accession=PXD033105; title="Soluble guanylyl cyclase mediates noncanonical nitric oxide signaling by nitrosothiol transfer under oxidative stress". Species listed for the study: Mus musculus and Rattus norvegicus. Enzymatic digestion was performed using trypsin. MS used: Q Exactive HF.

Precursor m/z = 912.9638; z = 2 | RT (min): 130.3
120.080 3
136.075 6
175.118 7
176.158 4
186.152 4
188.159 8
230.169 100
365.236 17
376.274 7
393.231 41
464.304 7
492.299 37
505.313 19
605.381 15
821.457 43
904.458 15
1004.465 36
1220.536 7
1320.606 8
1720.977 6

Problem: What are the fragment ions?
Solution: 376.27 [y1 +K[+229.1629]], 505.31 [y2 +E], 1004.47 [y7], 1220.54 [y9 +TD], 393.23 [b1 +[+229.1629]-Y], 492.30 [b2 +V], 605.38 [b3 +L], 821.46 [b5 +TD], 1320.61 [b10], 365.24 [a1], 464.30 [a2], 136.08 [Imm-Y], 230.17 [intact tag]

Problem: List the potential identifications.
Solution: [+229.1629]-YVLTDGPDDDEK[+229.1629]
Est. probability: 99%